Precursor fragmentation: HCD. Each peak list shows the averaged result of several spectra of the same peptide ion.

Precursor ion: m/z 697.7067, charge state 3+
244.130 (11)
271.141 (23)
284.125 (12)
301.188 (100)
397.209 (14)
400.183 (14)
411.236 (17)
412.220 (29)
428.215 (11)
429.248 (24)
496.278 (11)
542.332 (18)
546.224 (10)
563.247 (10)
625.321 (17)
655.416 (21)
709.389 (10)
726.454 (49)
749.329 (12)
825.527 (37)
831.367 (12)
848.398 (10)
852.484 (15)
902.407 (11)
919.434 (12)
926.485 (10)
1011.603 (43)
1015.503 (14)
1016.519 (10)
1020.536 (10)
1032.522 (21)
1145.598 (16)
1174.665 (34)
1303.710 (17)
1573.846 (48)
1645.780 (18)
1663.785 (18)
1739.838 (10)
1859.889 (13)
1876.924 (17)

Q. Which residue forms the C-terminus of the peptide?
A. It is lysine (K).

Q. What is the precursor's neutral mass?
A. Applying (m/z − 1.00728) × 3 yields 2090.098 Da.

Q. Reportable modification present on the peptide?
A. Yes, record oxidation on M1.

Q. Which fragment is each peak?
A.
301.188	y3
429.248	y4
542.332	y5
655.416	y6
726.454	y7
825.527	y8
1011.603	y9
1174.665	y10
1303.710	y11
1573.846	y14
411.236	y4-H2O
412.220	y4-NH3
1016.519	b10-CH4SO
271.141	GNV internal
400.183	GNVE internal

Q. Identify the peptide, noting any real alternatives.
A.
1. M[Oxidation]GKGKGNVEYWVALIQPGK - near certain, 99%